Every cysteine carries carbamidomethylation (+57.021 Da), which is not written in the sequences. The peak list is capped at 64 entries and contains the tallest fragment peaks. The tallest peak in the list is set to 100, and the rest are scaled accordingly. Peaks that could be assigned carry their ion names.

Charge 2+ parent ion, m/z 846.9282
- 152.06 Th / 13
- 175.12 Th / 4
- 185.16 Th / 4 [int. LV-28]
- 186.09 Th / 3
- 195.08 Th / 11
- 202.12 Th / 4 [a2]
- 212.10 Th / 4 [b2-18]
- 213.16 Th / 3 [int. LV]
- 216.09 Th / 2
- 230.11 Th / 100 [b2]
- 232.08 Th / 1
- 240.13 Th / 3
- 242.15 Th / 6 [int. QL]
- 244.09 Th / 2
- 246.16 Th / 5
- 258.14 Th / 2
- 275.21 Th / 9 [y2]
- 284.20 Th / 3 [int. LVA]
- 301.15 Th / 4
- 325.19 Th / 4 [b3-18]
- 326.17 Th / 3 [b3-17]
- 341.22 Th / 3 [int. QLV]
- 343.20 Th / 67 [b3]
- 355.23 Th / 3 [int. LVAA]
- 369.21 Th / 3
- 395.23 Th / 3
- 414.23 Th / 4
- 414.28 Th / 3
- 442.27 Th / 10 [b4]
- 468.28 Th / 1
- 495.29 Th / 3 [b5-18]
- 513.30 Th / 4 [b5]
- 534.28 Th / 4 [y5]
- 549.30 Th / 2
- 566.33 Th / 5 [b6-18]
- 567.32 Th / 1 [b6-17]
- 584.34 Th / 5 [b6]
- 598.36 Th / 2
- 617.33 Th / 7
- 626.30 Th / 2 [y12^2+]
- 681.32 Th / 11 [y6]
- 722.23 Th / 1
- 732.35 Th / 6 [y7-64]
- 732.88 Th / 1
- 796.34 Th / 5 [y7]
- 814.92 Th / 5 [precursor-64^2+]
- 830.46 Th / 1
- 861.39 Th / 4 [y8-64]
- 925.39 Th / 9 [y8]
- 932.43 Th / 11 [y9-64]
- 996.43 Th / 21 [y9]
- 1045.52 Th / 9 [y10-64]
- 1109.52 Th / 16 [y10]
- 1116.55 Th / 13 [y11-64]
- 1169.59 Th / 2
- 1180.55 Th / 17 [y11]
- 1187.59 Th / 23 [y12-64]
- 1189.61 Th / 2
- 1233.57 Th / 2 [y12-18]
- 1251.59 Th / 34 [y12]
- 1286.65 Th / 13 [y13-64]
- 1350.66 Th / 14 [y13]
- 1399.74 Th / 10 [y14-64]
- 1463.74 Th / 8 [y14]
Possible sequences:
1) TQLVAALAEDM[Oxidation]GSDKK [99%]
Mods: oxidation on M11 | Formula: C70H121N19O27S | Error: +1.1 ppm | Matched intensity: 86% | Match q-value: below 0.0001 | Protein match: DNA-binding protein HU (hup, Q5LM20) | Protein positions: 4-19 | Residues the ladder does not order: T1-Q2, G12-D14

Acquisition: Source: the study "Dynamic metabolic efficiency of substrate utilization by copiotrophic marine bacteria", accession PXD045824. Species listed for the study: Alteromonas macleodii and Ruegeria pomeroyi DSS-3. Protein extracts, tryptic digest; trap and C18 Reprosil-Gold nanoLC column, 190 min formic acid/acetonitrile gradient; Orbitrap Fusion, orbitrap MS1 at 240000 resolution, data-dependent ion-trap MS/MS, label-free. Sample conditions: strain: DSS-3; material: cells; medium: glucose + acetate. enzyme=trypsin. The peptides were measured on Orbitrap Fusion.